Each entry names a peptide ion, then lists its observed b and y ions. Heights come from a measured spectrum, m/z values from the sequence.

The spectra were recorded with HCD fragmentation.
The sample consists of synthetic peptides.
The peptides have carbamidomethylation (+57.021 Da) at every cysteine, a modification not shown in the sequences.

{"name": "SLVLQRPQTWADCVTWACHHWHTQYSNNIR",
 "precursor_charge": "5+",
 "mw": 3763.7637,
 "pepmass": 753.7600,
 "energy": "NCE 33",
 "mz_values": [175.119,201.123,288.203,300.192,413.276,566.778,603.321,608.610,659.818,670.636,697.436,704.319,728.347,737.341,766.384,790.685,796.877,829.027,852.706,876.892,894.443,912.411,995.490,1005.450,1055.974,1075.486,1105.509,1118.172,1132.549,1185.524,1243.037,1278.556,1318.629,1455.688],
 "intensity_values": [130,999,28,311,34,56,124,35,43,129,30,142,149,30,186,38,148,72,75,257,204,465,236,606,836,38,229,60,225,116,126,61,170,134],
 "label": ["y1","b2","y2","b3","b4","y9^2","y5","y14^3","y10^2","y15^3","b6","y16^3","y11^2","y17^3","y6","y18^3","y12^2","y19^3","y20^3","y13^2","y7","y14^2","y8","y15^2","y16^2","y25^3","y17^2","y26^3","y9","y18^2","y19^2","y20^2","y10","y11"]}

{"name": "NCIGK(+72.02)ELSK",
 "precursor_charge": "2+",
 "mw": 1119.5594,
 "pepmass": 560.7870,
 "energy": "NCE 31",
 "mz_values": [147.113,234.145,347.229,367.208,387.676,423.750,445.186,476.271,676.388,733.409,846.493],
 "intensity_values": [273,208,194,15,2,32,119,148,94,999,535],
 "label": ["y1","y2","y3","y6^2","b6^2","y7^2","b4","y4","y5","y6","y7"]}

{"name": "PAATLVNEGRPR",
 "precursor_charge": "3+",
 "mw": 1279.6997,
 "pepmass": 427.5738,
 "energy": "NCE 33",
 "mz_values": [169.097,175.119,240.134,243.151,272.172,307.672,341.182,364.694,414.228,470.770,485.294,521.294,556.812,592.331,614.337,728.380,827.448,940.532,1009.543,1041.580],
 "intensity_values": [343,128,88,139,215,12,41,60,175,230,141,390,838,999,41,268,175,65,13,29],
 "label": ["b2","y1","b3","y4^2","y2","y5^2","b4","y6^2","y7^2","y8^2","y4","y9^2","y10^2","y11^2","y5","y6","y7","y8","b10","y9"]}

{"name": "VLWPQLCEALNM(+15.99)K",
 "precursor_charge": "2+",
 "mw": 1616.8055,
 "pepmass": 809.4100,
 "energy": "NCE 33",
 "mz_values": [147.113,213.160,294.148,408.191,521.275,592.312,721.355],
 "intensity_values": [743,999,759,666,367,418,280],
 "label": ["y1","b2","y2","y3","y4","y5","y6"]}

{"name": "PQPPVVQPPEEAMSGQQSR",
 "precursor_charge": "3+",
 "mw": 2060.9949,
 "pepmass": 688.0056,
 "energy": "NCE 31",
 "mz_values": [175.119,226.119,262.151,390.210,420.224,519.293,575.290,610.272,618.361,658.799,662.322,746.420,793.362,821.896,864.399,870.423,918.949,993.442,1122.484,1219.537,1269.647,1316.590,1400.688],
 "intensity_values": [260,171,75,40,21,218,449,273,142,999,464,366,208,41,130,21,31,174,72,152,13,152,7],
 "label": ["y1","b2","y2","y3","b4","b5","y5","y11^2","b6","y12^2","y6","b7","y7","y15^2","y8","y16^2","y17^2","y9","y10","y11","b12","y12","b13"]}

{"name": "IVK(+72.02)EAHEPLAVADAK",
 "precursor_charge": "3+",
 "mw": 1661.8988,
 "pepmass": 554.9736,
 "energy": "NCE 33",
 "mz_values": [147.113,213.160,218.150,307.181,333.177,344.205,375.711,392.732,404.214,413.276,440.232,457.253,488.759,503.282,525.783,542.318,545.301,561.301,574.320,580.819,613.356,625.822,687.404,725.880,750.414,775.415,784.456,879.457,913.499,976.510,1050.558,1089.594,1121.595,1160.631,1250.638],
 "intensity_values": [348,260,713,13,166,14,82,105,292,91,63,14,108,211,103,17,48,93,362,20,59,119,121,999,66,452,875,131,230,66,191,24,113,73,69],
 "label": ["y1","b2","y2","b5^2","y3","y7^2","b6^2","y8^2","y4","b3","b7^2","y9^2","b8^2","y5","y10^2","b4","b9^2","y11^2","y6","b10^2","b5","y12^2","y7","y13^2","b6","y14^2","y8","b7","y9","b8","y10","b9","y11","b10","y12"]}

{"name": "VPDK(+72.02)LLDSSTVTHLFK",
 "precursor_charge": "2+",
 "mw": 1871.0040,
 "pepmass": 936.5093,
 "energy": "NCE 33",
 "mz_values": [147.113,197.128,294.181,312.155,407.265,512.271,544.324,625.356,645.372,664.851,733.380,738.440,744.440,780.935,789.922,845.488,853.467,886.975,932.520,940.499,1019.552,1027.531,1128.578,1134.579,1227.647,1247.663,1328.694,1360.747,1465.753,1560.863,1675.890,1772.943],
 "intensity_values": [197,155,243,147,231,537,332,275,317,41,110,133,67,47,102,100,154,263,169,31,462,26,35,676,25,999,67,467,33,76,127,27],
 "label": ["y1","b2","y2","b3","y3","b4","y4","b5","y5","b12^2","b13^2","b6","y6","y13^2","b14^2","y7","b7","y15^2","y8","b8","y9","b9","b10","y10","b11","y11","b12","y12","b13","y13","y14","y15"]}